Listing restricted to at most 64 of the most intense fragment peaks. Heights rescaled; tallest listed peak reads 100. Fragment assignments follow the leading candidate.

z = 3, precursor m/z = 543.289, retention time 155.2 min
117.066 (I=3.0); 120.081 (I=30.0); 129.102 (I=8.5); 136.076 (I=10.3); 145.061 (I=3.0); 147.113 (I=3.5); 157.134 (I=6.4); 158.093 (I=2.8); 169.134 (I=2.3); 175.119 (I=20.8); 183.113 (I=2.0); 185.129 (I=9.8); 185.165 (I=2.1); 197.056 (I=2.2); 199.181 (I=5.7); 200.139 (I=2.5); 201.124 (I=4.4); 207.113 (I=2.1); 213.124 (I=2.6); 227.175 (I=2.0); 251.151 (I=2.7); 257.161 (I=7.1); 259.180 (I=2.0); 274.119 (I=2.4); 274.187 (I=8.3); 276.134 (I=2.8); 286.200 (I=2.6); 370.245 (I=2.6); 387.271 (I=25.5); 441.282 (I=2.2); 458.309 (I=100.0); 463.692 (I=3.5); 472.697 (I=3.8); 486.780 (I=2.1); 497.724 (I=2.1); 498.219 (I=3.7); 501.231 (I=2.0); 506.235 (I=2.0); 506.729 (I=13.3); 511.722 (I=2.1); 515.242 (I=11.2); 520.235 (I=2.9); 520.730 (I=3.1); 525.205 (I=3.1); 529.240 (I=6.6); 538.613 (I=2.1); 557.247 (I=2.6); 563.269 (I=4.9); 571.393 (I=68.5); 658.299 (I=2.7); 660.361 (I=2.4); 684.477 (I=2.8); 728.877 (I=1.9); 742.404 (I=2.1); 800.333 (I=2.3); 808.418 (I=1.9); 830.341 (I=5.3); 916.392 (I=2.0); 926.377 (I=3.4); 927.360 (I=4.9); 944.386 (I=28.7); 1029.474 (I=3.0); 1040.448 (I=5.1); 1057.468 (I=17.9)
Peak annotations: y(1) 175.119; y(2) 274.187; y(3) 387.271; y(4) 458.309; y(5) 571.393; y(5)++ 286.200; y(6) 684.477; y(13)++ 742.404; b(2) 145.061; b(5) 557.247; b(6) 658.299; b(8) 830.341; b(9) 944.386; b(9)++ 472.697; b(10) 1057.468; b(10)++ 529.240; y(1)-NH3 158.093; y(2)-NH3 257.161; y(3)-NH3 370.245; y(4)-NH3 441.282; y(12)-NH3++ 660.361; b(3)-H2O 274.119; b(9)-H2O 926.377; b(9)-NH3 927.360; b(9)-H2O++ 463.692; b(10)-NH3 1040.448; b(10)-H2O++ 520.235; b(10)-NH3++ 520.730; a(2) 117.066; a(9) 916.392; a(10) 1029.474; internal LA-CO 157.134; internal LA 185.129; internal LL-CO 199.181; internal LL 227.175; internal FQ 276.134; imm F 120.081
Candidate sequences:
1. GSFQHTGDNLLALVR, probability 99%
Calculated monoisotopic mass: 1626.8478 Da; Precursor neutral mass: 1626.845 Da; Order taken from the database: G1-S2, F3-H5, G7-D8

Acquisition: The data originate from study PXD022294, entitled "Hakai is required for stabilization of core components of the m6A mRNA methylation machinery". The analysed material came from Drosophila melanogaster. The sample: strain: S2R+; material: cells; genotype: control knockdown (lacZ dsRNA). The protease here was trypsin. The instrument in this experiment was Q Exactive Plus; ions were fragmented by HCD.